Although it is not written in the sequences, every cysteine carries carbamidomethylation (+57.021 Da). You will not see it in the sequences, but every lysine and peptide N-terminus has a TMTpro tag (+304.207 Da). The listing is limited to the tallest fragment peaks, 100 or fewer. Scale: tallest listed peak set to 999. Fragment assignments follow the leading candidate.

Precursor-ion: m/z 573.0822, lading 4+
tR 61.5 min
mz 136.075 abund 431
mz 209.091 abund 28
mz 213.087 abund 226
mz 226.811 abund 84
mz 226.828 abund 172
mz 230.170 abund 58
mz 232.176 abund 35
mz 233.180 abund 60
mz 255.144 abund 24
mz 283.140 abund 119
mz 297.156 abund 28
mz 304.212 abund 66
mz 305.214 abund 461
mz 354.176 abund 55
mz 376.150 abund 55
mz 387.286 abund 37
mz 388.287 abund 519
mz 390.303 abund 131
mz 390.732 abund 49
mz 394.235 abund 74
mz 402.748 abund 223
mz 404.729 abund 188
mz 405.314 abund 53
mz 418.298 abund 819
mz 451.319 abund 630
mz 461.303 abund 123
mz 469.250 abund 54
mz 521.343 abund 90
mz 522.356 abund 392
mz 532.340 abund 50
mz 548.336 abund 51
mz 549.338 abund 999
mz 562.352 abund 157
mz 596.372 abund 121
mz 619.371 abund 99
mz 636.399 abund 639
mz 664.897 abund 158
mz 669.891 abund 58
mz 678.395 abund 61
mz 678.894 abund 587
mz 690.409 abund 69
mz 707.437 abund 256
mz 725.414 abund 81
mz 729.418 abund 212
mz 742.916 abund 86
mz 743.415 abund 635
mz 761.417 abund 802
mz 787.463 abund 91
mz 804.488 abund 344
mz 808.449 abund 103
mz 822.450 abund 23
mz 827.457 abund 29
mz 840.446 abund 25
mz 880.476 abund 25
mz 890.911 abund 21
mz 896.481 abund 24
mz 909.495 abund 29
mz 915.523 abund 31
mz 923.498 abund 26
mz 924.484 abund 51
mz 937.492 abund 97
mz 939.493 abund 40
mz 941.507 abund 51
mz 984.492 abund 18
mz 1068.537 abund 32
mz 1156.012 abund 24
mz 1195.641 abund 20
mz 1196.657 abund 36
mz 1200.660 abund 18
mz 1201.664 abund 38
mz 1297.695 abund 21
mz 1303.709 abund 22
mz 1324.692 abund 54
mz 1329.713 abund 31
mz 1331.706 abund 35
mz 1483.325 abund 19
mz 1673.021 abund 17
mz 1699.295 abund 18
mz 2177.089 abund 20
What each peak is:
- imm. Y, 136.075
- int. PD, 213.087
- int. PAN, 283.140
- cleaved tag, 305.214
- int. PANA, 354.176
- int. PDY, 376.150
- a1, 390.303
- y5-NH3^2, 394.235
- y5^2, 402.748
- b1, 418.298
- y1, 451.319
- a2, 521.343
- y2, 522.356
- b2, 549.338
- int. KE, 562.352
- int. YK, 596.372
- y3-NH3, 619.371
- y3, 636.399
- b6-H2O^2, 669.891
- b6^2, 678.894
- y4-NH3, 690.409
- y4, 707.437
- int. YKE, 725.414
- b7^2, 743.415
- b4, 761.417
- y5-NH3, 787.463
- y5, 804.488
- int. PDYK, 808.449
- b9^2, 827.457
- int. DYKE, 840.446
- a5, 896.481
- y6-H2O, 915.523
- b5, 924.484
- int. PDYKE, 937.492
Candidates, best first: {"LMPDYKEPANAK": "almost certain"}
Elemental formula: C85[13C]21H172N18[15N]6O28S
Mass error: -1.0 ppm
Intensity explained: 76%
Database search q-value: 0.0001
From protein: Photosynthetic reaction center cytochrome c subunit (Bd1146, Q6MNU0)
Location: 65-76
Order not fixed by the main ion series: P3-D4

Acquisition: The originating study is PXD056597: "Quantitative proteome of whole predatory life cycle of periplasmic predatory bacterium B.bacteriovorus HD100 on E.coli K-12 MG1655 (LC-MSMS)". The sample was prepared from Bdellovibrio bacteriovorus HD100. Conditions of this sample: strain: HD100 and K-12 MG1655; material: cell pellet; genotype: wild type; medium: Ca/HEPES buffer. Digestion enzyme: trypsin. Instrument used: Orbitrap Fusion Lumos.